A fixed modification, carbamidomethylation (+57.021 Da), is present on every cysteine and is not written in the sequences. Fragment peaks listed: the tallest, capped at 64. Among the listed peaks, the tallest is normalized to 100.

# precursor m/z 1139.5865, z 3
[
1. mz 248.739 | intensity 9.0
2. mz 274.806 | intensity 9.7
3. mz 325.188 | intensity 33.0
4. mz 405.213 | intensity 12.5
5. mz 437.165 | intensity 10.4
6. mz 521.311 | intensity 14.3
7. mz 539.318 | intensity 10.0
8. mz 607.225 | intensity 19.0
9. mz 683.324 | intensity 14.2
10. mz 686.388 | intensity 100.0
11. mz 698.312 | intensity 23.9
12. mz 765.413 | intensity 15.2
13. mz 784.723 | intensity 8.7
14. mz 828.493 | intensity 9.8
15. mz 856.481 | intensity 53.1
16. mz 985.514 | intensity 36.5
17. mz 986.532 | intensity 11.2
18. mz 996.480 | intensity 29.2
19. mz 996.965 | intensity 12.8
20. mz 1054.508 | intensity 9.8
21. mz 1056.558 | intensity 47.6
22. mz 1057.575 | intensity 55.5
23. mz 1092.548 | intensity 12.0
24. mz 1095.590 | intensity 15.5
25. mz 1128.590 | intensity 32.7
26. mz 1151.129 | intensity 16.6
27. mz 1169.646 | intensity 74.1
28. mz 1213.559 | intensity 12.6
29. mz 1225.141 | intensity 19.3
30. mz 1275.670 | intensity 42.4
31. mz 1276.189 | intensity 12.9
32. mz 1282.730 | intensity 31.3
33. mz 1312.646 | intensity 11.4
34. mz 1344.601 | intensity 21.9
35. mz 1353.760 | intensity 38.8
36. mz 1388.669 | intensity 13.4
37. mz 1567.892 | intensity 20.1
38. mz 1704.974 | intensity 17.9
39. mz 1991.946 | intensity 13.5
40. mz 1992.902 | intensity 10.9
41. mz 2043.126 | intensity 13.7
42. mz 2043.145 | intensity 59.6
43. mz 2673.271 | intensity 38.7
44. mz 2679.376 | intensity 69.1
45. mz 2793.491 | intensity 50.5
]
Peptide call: SAYDSTIETMQFPQIHTIAIIAEGIPEALTR
Confidence: probable
Modifications: none
Formula: C152H242N38O49S
Precursor mass error: +1.3 ppm
Cleavages seen: 15 of 30
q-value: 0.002
Protein: ATP-citrate synthase isoform X1 (aclya, A0AC58ILN4)
Organism: Danio rerio
Neutral mass: 3415.738 Da
Fragment annotation: {"686.388": "y(6)", "1169.646": "y(11)", "2679.376": "y(24)", "2043.145": "y(19)", "856.481": "y(8)", "1056.558": "y(10)", "1275.670": "y(23)^2", "1353.760": "y(13)", "985.514": "y(9)", "1282.730": "y(12)", "1567.892": "y(15)", "1225.141": "y(22)^2", "607.225": "b(6)-H2O", "1704.974": "y(16)", "1151.129": "y(21)-NH3^2", "1095.590": "y(20)^2", "437.165": "b(4)"}

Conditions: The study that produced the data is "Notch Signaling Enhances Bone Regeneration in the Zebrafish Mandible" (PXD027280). organism=Danio rerio. Sample details: material: regenerating mandible tissue. The peptides result from digestion with trypsin. Spectrometer: Q Exactive HF. These are deconvoluted peaks, so an ion of higher charge, the precursor included, can appear at its 1+ m/z.